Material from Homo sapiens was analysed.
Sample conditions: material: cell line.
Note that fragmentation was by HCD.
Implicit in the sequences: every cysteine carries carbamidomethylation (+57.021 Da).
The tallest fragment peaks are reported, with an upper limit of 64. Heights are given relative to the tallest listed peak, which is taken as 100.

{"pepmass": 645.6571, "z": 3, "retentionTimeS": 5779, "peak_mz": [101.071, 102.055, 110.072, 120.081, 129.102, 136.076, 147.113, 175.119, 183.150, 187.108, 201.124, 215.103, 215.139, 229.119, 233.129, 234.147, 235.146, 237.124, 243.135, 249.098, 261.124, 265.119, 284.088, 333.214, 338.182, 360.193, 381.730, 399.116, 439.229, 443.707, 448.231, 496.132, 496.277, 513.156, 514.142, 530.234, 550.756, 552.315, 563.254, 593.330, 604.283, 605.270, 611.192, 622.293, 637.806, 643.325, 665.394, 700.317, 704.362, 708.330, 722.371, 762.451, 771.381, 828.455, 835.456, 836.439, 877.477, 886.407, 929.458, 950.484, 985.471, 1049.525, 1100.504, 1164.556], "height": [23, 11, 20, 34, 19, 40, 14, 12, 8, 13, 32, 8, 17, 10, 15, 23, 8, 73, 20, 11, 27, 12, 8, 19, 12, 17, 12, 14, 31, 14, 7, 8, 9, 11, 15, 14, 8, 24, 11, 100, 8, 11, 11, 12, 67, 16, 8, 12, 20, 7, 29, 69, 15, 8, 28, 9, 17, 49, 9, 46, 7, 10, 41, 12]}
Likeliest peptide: TYQHLQDVDIEPYVSK, probability 99%
Precursor mass error: +3.8 ppm | Explained intensity: 62% | Protein: C-Jun-amino-terminal kinase-interacting protein 4 (SPAG9, O60271) | Residues: 1119-1134 | Taxon: Homo sapiens | Measured neutral mass: 1933.949 Da
Peaks accounted for:
101.071	Q immonium
102.055	E immonium
110.072	H immonium
129.102	y1-H2O
136.076	Y immonium
147.113	y1
187.108	int. VS
201.124	int. DI-CO
215.103	int. DV
215.139	int. IE-CO
229.119	int. DI
233.129	int. PY-CO
234.147	y2
237.124	a2
243.135	int. IE
261.124	int. PY
265.119	b2
333.214	y3
360.193	int. PYV
443.707	b7++
496.277	y4
530.234	b4
550.756	b9++
593.330	y5
643.325	b5
704.362	y6-H2O
722.371	y6
771.381	b6
835.456	y7
886.407	b7
950.484	y8
985.471	b8
1100.504	b9